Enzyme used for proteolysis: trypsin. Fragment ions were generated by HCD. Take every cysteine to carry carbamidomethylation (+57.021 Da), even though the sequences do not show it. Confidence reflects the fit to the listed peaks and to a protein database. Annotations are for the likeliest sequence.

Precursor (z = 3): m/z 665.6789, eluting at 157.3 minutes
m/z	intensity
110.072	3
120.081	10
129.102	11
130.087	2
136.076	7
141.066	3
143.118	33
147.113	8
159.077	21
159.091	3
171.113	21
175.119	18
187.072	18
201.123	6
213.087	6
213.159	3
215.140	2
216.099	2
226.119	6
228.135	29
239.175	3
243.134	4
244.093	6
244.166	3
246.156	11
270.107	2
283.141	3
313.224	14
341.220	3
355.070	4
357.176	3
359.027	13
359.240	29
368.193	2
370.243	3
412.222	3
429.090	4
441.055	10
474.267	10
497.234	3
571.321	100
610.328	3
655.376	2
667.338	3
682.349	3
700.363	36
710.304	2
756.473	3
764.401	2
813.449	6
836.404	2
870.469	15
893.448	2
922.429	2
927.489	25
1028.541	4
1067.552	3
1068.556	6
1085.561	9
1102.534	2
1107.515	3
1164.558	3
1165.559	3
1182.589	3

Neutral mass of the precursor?
It is 1994.015 Da, since (m/z − 1.00728) × 3 gives that value.

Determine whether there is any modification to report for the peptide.
Negative.

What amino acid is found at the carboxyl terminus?
Arginine, i.e. R.

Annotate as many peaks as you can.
{"175.119": "y1 +R", "246.156": "y2 +A", "359.240": "y3 +L", "474.267": "y4 +D", "571.321": "y5 +P", "700.363": "y6 +E", "813.449": "y7 +L", "870.469": "y8 +G", "927.489": "y9 +G", "1028.541": "y10 +T", "1085.561": "y11 +G", "171.113": "b2 +GL", "228.135": "b3 +G", "341.220": "b4 +L", "682.349": "y6-H2O", "1067.552": "y11-H2O", "667.338": "b8-H2O", "764.401": "b9-H2O", "1164.558": "b14-H2O", "1165.559": "b14-NH3", "143.118": "a2", "313.224": "a4", "141.066": "internal GT-H2O", "159.077": "internal GT", "187.072": "internal EG", "213.087": "internal PD", "215.140": "internal LE-CO", "216.099": "internal GTG", "226.119": "internal PQ", "243.134": "internal LE", "283.141": "internal GPQ", "357.176": "internal GGLE"}

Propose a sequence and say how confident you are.
GLGLGTEGPQGTGGLEPDLAR
Match confidence: secure

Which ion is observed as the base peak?
At m/z 571.321: y5, corresponding to the last 5 residues (PDLAR), charge 1+.

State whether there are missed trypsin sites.
None present.

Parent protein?
E3 ubiquitin-protein ligase RNF31 (RNF31, Q96EP0), residues 331 to 351.